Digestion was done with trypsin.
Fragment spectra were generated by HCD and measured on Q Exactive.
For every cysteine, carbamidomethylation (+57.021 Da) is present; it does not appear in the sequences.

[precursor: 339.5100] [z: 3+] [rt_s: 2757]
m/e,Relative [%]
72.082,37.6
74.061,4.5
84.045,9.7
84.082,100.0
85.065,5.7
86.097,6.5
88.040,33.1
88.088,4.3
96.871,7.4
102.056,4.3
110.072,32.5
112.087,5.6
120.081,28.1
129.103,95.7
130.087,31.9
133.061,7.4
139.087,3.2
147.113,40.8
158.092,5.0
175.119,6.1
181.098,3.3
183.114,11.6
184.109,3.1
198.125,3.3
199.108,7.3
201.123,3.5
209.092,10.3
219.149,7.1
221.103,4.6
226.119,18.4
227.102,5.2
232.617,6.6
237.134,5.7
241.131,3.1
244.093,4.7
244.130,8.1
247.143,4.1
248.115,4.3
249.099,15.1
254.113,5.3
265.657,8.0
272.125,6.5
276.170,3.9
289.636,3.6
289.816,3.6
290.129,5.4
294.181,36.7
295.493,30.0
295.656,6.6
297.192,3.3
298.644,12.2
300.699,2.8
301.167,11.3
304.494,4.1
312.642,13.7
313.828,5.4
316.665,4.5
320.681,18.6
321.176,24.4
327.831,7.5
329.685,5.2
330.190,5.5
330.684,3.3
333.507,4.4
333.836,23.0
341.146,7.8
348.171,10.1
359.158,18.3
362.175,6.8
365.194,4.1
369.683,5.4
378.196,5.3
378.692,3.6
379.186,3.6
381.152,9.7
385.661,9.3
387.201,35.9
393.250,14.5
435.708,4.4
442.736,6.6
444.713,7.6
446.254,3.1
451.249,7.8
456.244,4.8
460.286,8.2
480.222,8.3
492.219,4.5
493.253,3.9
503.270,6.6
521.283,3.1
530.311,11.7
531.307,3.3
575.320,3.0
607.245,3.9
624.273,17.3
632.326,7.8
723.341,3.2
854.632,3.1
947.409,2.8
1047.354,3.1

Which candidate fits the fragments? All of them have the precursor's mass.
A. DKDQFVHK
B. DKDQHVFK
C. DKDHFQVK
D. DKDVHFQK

Final answer: B, DKDQHVFK. Ion matches (b and y): 10 for A, 16 for B, 8 for C and 8 for D.

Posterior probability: 0.99
Annotation:
mz,ion
84.082,imm. K-NH3
129.103,y1-H2O
147.113,y1
72.082,imm. V
294.181,y2
387.201,y6 2+
88.040,a1
110.072,imm. H
130.087,y1-NH3
120.081,imm. F
321.176,y5-NH3 2+
333.836,precursor-NH3 3+
226.119,b2-H2O
359.158,b3
624.273,b5
393.250,y3
312.642,b5 2+
530.311,y4
301.167,y7 3+
381.152,internal-DQH
84.045,imm. Q-NH3
480.222,internal-DQHV
244.130,b2
265.657,y4 2+
451.249,y7 2+
341.146,b3-H2O
219.149,internal-VF-CO
362.175,b6 2+
442.736,y7-NH3 2+
237.134,internal-HV
378.196,y6-H2O 2+
227.102,b2-NH3
329.685,y5 2+
244.093,internal-DQ
74.061,y1 2+
333.507,precursor-H2O 3+
435.708,b7 2+
365.194,internal-QHV
247.143,internal-VF
607.245,b5-NH3
276.170,y2-H2O
378.692,y6-NH3 2+
723.341,b6